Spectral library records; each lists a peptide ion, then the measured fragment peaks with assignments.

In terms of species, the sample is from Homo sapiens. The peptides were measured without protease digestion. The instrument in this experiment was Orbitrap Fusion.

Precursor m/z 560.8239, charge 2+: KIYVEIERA
84.081 [8] "immonium K-NH3"
86.097 [2] "immonium L/I"
129.103 [11]
136.076 [2] "immonium Y"
174.056 [2]
197.166 [2]
235.146 [1]
488.287 [1] "y4+"
552.316 [1] "p-NH3++"
617.331 [3] "y5+"
716.400 [5] "y6+"
808.427 [2]
816.427 [2]
879.465 [20] "y7+"
929.513 [2]
992.550 [8] "y8+"
1084.544 [1]
1120.646 [100] "p+"
Match confidence: 99%

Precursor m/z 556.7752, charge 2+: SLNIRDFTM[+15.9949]
84.045 [23]
86.096 [50] "immonium L/I"
87.055 [3] "immonium N"
101.071 [19]
129.066 [7]
132.102 [11]
146.093 [4]
166.053 [9] "y1+"
173.129 [22] "a2+"
197.129 [5]
199.181 [22]
201.124 [6] "b2+"
227.176 [29]
239.114 [8]
240.098 [22]
242.150 [24]
243.134 [12]
257.125 [14]
260.161 [12]
267.102 [4] "y2+"
340.260 [9]
351.131 [7]
353.182 [6]
355.235 [4]
367.173 [4]
368.157 [12]
370.209 [7]
371.193 [5]
385.184 [7]
388.220 [6]
468.319 [16]
496.218 [5]
498.268 [4]
499.257 [5]
513.243 [4]
516.278 [7]
596.378 [18]
609.300 [5]
626.327 [4]
627.318 [5]
644.337 [8]
685.298 [8] "y5+"
707.412 [6]
724.436 [22]
741.464 [4]
754.385 [4]
772.396 [6]
798.383 [6] "y6+"
818.451 [4] "a7+"
835.471 [7]
846.447 [6] "b7+"
848.427 [11] "y7-CH4SO+"
852.494 [38]
869.533 [14]
912.426 [33] "y7+"
947.496 [14] "b8+"
963.526 [10]
980.555 [50]
1031.454 [4]
1077.599 [6]
1094.532 [9]
1094.629 [24]
1111.652 [23]
1112.544 [100] "p+"
Match confidence: 99%

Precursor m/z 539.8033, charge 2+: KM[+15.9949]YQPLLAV
84.081 [11] "immonium K-NH3"
86.097 [7] "immonium L/I"
118.086 [3] "y1+"
120.081 [2]
129.103 [14]
136.076 [1] "immonium Y"
157.134 [1]
183.149 [2]
185.129 [1]
189.124 [6] "y2+"
201.087 [1]
240.135 [2]
260.198 [2]
314.172 [1]
421.281 [1]
512.346 [2] "y5+"
550.236 [2] "b4-NH3+"
567.261 [8] "b4+"
664.315 [2] "b5+"
713.400 [1] "b6-CH4SO+"
749.403 [2] "a6+"
777.398 [10] "b6+"
818.449 [2]
826.483 [2] "b7-CH4SO+"
850.477 [4]
890.482 [19] "b7+"
944.493 [2] "b8-NH3+"
949.545 [2]
961.518 [20] "b8+"
1041.537 [1]
1060.598 [3]
1077.642 [100]
Match confidence: 99%

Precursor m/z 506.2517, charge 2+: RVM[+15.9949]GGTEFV
84.044 [3] "immonium E-H2O"
84.081 [3]
86.096 [12]
102.055 [3] "immonium E"
110.071 [4]
118.086 [18] "y1+"
120.081 [58] "immonium F"
129.102 [4]
136.075 [5]
173.478 [2]
173.488 [1]
192.102 [2]
198.087 [2]
219.134 [2]
219.149 [1]
228.182 [4] "a2+"
230.081 [2]
237.123 [3]
247.108 [5]
265.119 [4]
265.155 [21] "y2+"
292.141 [2]
360.192 [9]
365.172 [3] "b7-H2O++"
374.177 [2] "b7++"
374.212 [2]
383.204 [1]
389.194 [1]
403.213 [3] "b3+"
415.706 [1]
419.997 [4]
438.705 [3] "b8-H2O++"
447.201 [1]
460.234 [1] "b4+"
490.055 [2]
517.254 [3] "b5+"
526.310 [2]
536.294 [2]
537.280 [4]
554.305 [2] "b6-CH4SO+"
590.306 [2] "a6+"
600.293 [5] "b6-H2O+"
611.329 [1]
618.304 [7] "b6+"
634.332 [50]
638.326 [6]
655.354 [22]
666.326 [2]
683.348 [20] "b7-CH4SO+"
703.320 [1]
719.352 [7] "a7+"
729.327 [2]
747.345 [100] "b7+"
752.318 [1]
792.343 [3]
802.421 [7]
830.415 [4] "b8-CH4SO+"
866.420 [12] "a8+"
876.399 [2] "b8-H2O+"
893.390 [1]
894.415 [77] "b8+"
993.484 [11]
1010.638 [50]
1011.496 [37] "p+"
Match confidence: 99%

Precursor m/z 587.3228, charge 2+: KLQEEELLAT
84.044 [2] "immonium E-H2O"
84.081 [3] "immonium K-NH3"
86.096 [16] "immonium L/I"
102.055 [4] "y1-H2O+"
110.071 [2]
118.086 [1]
120.066 [9] "y1+"
120.081 [2]
129.102 [5]
130.050 [2]
136.076 [2]
157.134 [2] "int(LA-CO)"
173.092 [8] "y2-H2O+"
173.128 [2]
173.486 [3]
183.113 [1]
185.129 [2] "int(LA)"
187.144 [1]
191.103 [12] "y2+"
201.124 [2]
215.139 [1] "int(EL-CO)"
217.137 [1]
229.119 [5]
241.082 [2] "int(EE-H2O)"
243.134 [1] "int(EL)"
259.093 [2] "int(EE)"
267.109 [1]
286.177 [2] "y3-H2O+"
354.168 [2]
370.125 [2] "int(EEE-H2O)"
370.245 [2] "b3+"
388.135 [1] "int(EEE)"
402.178 [1]
435.733 [1] "b7++"
499.286 [1] "b4+"
519.751 [1]
522.277 [1]
531.222 [3]
577.780 [1]
608.306 [3]
628.331 [3] "b5+"
629.280 [2]
729.376 [1] "a6+"
739.361 [2] "b6-H2O+"
741.354 [2]
757.374 [19] "b6+"
810.380 [2]
828.388 [1]
842.461 [4] "a7+"
852.449 [1] "b7-H2O+"
853.441 [2]
870.458 [42] "b7+"
909.444 [3]
926.481 [3]
927.461 [7]
955.542 [2] "a8+"
959.513 [1]
966.518 [1] "b8-NH3+"
983.542 [62] "b8+"
1054.578 [59] "b9+"
1056.501 [12]
1108.883 [1]
1155.629 [100]
1173.661 [1]
Match confidence: 99%